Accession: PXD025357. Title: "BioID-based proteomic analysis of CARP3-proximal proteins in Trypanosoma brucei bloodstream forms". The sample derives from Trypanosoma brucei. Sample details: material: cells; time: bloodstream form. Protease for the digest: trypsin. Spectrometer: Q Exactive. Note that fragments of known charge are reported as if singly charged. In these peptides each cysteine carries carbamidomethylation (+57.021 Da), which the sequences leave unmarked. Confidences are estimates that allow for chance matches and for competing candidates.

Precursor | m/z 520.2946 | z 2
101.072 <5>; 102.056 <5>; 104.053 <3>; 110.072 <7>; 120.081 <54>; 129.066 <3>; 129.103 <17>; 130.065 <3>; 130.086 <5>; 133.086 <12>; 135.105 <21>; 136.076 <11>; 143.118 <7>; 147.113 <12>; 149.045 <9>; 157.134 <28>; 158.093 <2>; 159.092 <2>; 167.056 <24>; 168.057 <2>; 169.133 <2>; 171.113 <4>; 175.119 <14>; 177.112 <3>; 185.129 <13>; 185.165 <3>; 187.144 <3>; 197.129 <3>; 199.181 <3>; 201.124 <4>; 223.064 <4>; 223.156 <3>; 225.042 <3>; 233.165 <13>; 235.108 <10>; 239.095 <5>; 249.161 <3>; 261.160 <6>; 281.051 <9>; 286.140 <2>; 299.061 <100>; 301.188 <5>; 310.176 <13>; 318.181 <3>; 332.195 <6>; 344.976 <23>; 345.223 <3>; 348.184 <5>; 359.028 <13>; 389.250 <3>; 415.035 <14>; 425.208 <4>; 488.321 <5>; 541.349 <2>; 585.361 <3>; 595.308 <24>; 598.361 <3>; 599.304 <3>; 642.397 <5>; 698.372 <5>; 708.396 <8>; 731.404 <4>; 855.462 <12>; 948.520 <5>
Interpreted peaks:
- 120.08: imm. F
- 129.10: y1-H2O
- 130.09: y1-NH3
- 136.08: imm. Y
- 147.11: y1
- 157.13: a2
- 185.13: b2
- 286.14: GID internal
- 310.18: y2
- 318.18: FIG internal
- 332.20: b3
- 425.21: y3
- 595.31: y5
- 708.40: y6
- 855.46: y7
Candidate peptides:
1. ALFIGIDYK - 99%
Mods: none | Elemental formula: C51H78N10O13 | Share of listed intensity explained: 35% | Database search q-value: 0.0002 | Protein: Metacaspase (Tb11.02.0730, Q386I9) | Organism: Trypanosoma brucei | Measured neutral mass: 1038.575 Da | Residues whose order the peaks leave open: A1-L2, G5-I6